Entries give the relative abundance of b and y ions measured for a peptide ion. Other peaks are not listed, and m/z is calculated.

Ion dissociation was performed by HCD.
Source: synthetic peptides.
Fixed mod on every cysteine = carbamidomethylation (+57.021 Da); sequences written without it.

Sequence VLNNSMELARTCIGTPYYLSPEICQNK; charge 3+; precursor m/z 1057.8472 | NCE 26
```
[147.113,3] "y1"
[213.160,16] "b2"
[261.156,6] "y2"
[327.203,8] "b3"
[389.214,4] "y3"
[396.189,4] "y6++"
[441.246,5] "b4"
[444.716,10] "y7++"
[488.232,5] "y8++"
[528.278,7] "b5"
[549.245,25] "y4"
[615.319,2] "b11++"
[626.306,2] "y10++"
[659.318,3] "b6"
[662.329,16] "y5"
[695.334,7] "b12++"
[751.876,2] "b13++"
[756.364,35] "y12++"
[780.387,2] "b14++"
[788.361,4] "b7"
[791.372,4] "y6"
[806.887,4] "y13++"
[830.911,9] "b15++"
[888.424,99] "y7"
[901.445,5] "b8"
[960.969,6] "b17++"
[972.482,3] "b9"
[975.456,100] "y8"
[1022.479,1] "y17++"
[1042.501,4] "b18++"
[1088.541,47] "y9"
[1100.530,12] "y18++"
[1128.583,10] "b10"
[1136.048,8] "y19++"
[1192.590,9] "y20++"
[1229.631,5] "b11"
[1251.604,32] "y10"
[1257.112,10] "y21++"
[1322.632,10] "y22++"
[1366.148,8] "y23++"
[1389.661,8] "b12"
[1414.667,13] "y11"
[1423.170,6] "y24++"
[1480.191,10] "y25++"
[1502.745,12] "b13"
[1511.720,50] "y12"
[1536.733,1] "y26++"
[1559.767,7] "b14"
[1612.768,3] "y13"
[1660.815,35] "b15"
[1669.789,7] "y14"
[1782.873,1] "y15"
```

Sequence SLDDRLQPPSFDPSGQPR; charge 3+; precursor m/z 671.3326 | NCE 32
```
[175.119,2] "y1"
[201.123,8] "b2"
[272.172,4] "y2"
[321.172,21] "y6++"
[378.685,2] "y7++"
[414.714,3] "b7++"
[457.252,6] "y4"
[463.241,5] "b8++"
[511.767,3] "b9++"
[555.283,2] "b10++"
[587.278,6] "b5"
[592.788,73] "y11++"
[628.817,1] "b11++"
[641.337,100] "y6"
[700.362,7] "b6"
[756.363,13] "y7"
[778.373,2] "b14++"
[828.421,91] "b7"
[848.924,2] "y15++"
[903.432,8] "y8"
[906.437,15] "y16++"
[925.474,2] "b8"
[990.464,12] "y9"
[1087.517,18] "y10"
[1109.559,4] "b10"
[1184.569,6] "y11"
[1256.627,1] "b11"
[1371.654,8] "b12"
```

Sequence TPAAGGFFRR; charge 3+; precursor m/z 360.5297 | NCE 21
```
[175.119,1] "y1"
[199.108,7] "b2"
[270.145,1] "b3"
[370.204,9] "y6++"
[405.722,33] "y7++"
[441.241,100] "y8++"
[489.767,51] "y9++"
```